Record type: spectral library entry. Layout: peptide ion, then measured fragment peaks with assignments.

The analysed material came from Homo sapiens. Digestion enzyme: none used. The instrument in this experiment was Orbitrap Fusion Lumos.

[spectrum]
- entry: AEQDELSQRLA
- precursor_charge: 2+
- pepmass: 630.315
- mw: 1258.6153
* 931.49(100) y8
* 1258.68(99)
* 574.33(86) y5
* 1059.55(76) y9
* 1041.54(59) y9-18
* 687.42(58) y6
* 816.46(44) y7
* 201.09(27) b2
* 1057.49(26) b9
* 1042.52(26) y9-17
* 173.09(22) a2
* 487.30(19) y4
* 359.24(14) y3
* 329.15(11) b3
* 244.09(10) int QD
* 857.41(10)
* 573.22(10) b5
* 444.17(9) b4
* 101.07(8) immonium Q
* 373.14(8) int EQD
* 840.39(7)
* 1145.59(7)
* 1198.57(6)
* 356.11(6)
* 1170.58(6) b10
* 1142.58(6) a10
* 355.13(6) int EQD-18
* 1223.60(5)
* 970.50(5)
* 686.30(5) b6
* 485.28(4) int LSQR
* 729.36(4)
* 1153.55(4) b10-17
* 1023.53(4)
* 798.45(4) y7-18
* 372.20(4) int SQR
* 258.11(4) int EQ
* 484.17(4)
* 155.08(4)
* 557.31(4) y5-17
* 928.43(4)
* 203.14(3) y2
* 1259.63(3) p
* 469.19(3)
* 240.10(3) int EQ-18
* 968.45(3)
* 227.07(3) int DE-18
* 555.21(3) b5-18
* 102.06(3) immonium E
* 658.31(3) a6
* 427.15(3) b4-17
* 245.08(3) int DE
* 914.47(3) y8-17
* 842.44(3)
* 942.50(3)
* 545.22(2) a5
* 1039.47(2)
* 913.48(2) y8-18
* 129.10(2)
* 178.15(2)
* 218.11(2)
* 641.28(2)
* 441.20(2)
* 1206.57(2)
Match confidence: secure

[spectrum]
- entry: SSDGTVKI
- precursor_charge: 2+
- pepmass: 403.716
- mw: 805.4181
* 632.36(100) y6
* 147.08(85) a2
* 260.20(78) y2
* 129.10(74)
* 517.34(58) y5
* 175.07(49) b2
* 719.40(47) y7
* 129.07(29)
* 274.10(23) int DGT
* 203.11(22)
* 355.16(22)
* 157.06(21) b2-18
* 228.17(21) int VK
* 614.35(20) y6-18
* 359.27(19) y3
* 256.09(18) int DGT-18
* 272.09(16) b3-18
* 701.39(15) y7-18
* 102.06(14)
* 807.47(14)
* 430.16(13) b5-18
* 132.10(13) y1
* 499.33(12) y5-18
* 460.31(11) y4
* 442.20(10)
* 343.13(9)
* 243.17(9) y2-17
* 373.17(8) int DGTV
* 203.07(8) int SD
* 412.15(8)
* 122.08(8)
* 327.17(7)
* 178.15(7)
* 519.28(6)
* 361.14(6) int SDGT
* 529.23(5) b6-18
* 511.22(5)
* 345.18(5)
* 240.14(5)
* 424.18(5)
* 325.12(5)
* 104.07(5)
* 729.38(4)
* 147.11(4)
* 290.10(4) b3
* 394.14(4)
* 386.22(4)
* 501.23(4)
* 245.23(4)
* 788.42(4)
* 460.21(3)
* 448.17(3) b5
* 246.11(3)
* 501.27(3)
* 606.31(3)
* 683.38(3)
* 144.10(3)
* 342.19(3)
* 228.10(3)
* 414.20(3)
* 493.21(3)
* 124.12(3)
* 260.09(3) int SDG
* 254.08(3)
Match confidence: secure

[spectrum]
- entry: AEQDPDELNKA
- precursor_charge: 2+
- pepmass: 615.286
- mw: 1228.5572
* 786.40(100) y7
* 901.43(40) y8
* 1029.49(34) y9
* 1012.46(23) y9-17
* 1011.48(22) y9-18
* 173.09(22) a2
* 201.09(21) b2
* 244.09(18) int QD
* 129.10(15)
* 444.17(10) b4
* 332.19(9) y3
* 697.36(8) int PDELNK
* 329.15(7) b3
* 769.38(7) y7-17
* 445.28(6) y4
* 574.32(6) y5
* 218.15(6) y2
* 101.07(6) immonium Q
* 689.35(5) y6
* 342.13(4) int PDE
* 455.22(4) int PDEL
* 898.38(4) b8
* 227.07(4)
* 226.12(4)
* 155.08(4)
* 1345.73(4)
* 355.13(4) int EQD-18
* 569.26(4) int PDELN
* 680.33(3)
* 568.19(3)
* 243.15(3) int NK
* 1328.70(3)
* 120.08(3)
* 240.10(3) int EQ-18
* 884.41(3) y8-17
* 707.71(3)
* 1507.89(3)
* 684.29(3)
* 1229.57(3) p
* 785.30(3) b7
* 1228.66(3)
* 1294.52(2)
* 570.24(2)
* 1140.52(2) b10
* 698.30(2)
* 994.45(2)
* 619.50(2)
* 1293.77(2)
* 457.16(2) int DPDE
* 102.06(2) immonium E
* 940.44(2)
* 552.23(2)
* 226.08(2)
* 213.09(2) int DP
* 641.38(2)
* 258.11(2) int EQ
* 648.02(2)
* 426.16(2) b4-18
* 768.39(2) y7-18
* 439.15(2)
* 373.14(2) int EQD
* 1165.18(2)
* 697.70(2)
* 707.85(2)
Match confidence: secure

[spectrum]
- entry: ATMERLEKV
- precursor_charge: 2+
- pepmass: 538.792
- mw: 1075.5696
* 1076.58(100) p
* 904.50(36) y7
* 831.41(34) b7
* 977.51(27)
* 129.10(19)
* 1005.54(19) y8
* 787.42(19)
* 1058.57(14)
* 959.50(13) b8
* 773.46(11) y6
* 246.18(9) y2
* 888.47(8)
* 145.10(8) a2
* 656.38(8)
* 173.09(7) b2
* 803.41(6) a7
* 702.36(4) b6
* 820.47(4)
* 949.51(4)
* 1030.58(4)
* 644.41(4) y5
* 760.37(4)
* 941.49(3) b8-18
* 589.28(3) b5
* 659.32(3)
* 240.14(3)
* 1015.53(3)
* 848.43(3)
* 104.05(2) immonium M
* 286.12(2) b3-18
* 707.39(2)
* 527.33(2) int RLEK
* 805.43(2)
* 906.47(2)
* 1040.56(2)
* 674.37(2) a6
* 100.08(2) y1-18
* 579.33(2)
* 813.40(2) b7-18
* 127.09(1)
* 118.09(1) y1
* 769.41(1)
* 530.79(1)
* 205.10(1)
* 229.16(1) y2-17
* 375.23(1) y3
* 147.11(1)
* 902.58(1)
Match confidence: secure

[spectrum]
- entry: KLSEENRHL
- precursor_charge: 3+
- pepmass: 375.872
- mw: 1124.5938
* 884.43(100) y7
* 797.39(29) y6
* 668.35(27) y5
* 997.51(24) y8
* 539.31(18) y4
* 725.34(18)
* 129.10(17)
* 838.42(15)
* 866.41(14) y7-18
* 110.07(13) immonium H
* 1108.58(13)
* 949.49(12)
* 753.33(12)
* 779.38(10) y6-18
* 616.27(8)
* 197.17(8)
* 771.34(8)
* 966.52(8) a8
* 189.09(7) int SE-28
* 894.41(7)
* 729.36(6)
* 840.42(6) b7-17
* 269.16(5) y2
* 217.08(5) int SE
* 173.13(5) int LS-28
* 132.10(5) y1
* 650.34(5) y5-18
* 102.06(4) immonium E
* 666.30(4)
* 425.26(3) y3
* 201.12(3) int LS
* 979.50(3) y8-18
* 977.49(3) b8-17
* 830.39(3)
* 580.31(2)
* 620.29(2)
* 1007.49(2)
* 122.08(2)
* 136.08(2)
* 225.16(2) b2-17
* 522.28(2) y4-17
* 994.51(2) b8
* 651.32(2) y5-17
* 537.26(2) int ENRH
* 876.40(2)
* 183.11(2) int LS-18
* 104.07(2)
* 467.23(2)
* 555.27(2)
* 857.45(2) b7
* 509.26(1)
* 312.16(1)
* 178.15(1)
* 408.21(1) int NRH
* 171.08(1)
* 424.71(1)
* 684.31(1)
* 588.28(1)
* 346.13(1) int SEE
* 780.37(1) y6-17
* 529.24(1) int EENR
* 271.15(1) int NR
* 400.20(1) int ENR
* 717.37(1)
Match confidence: secure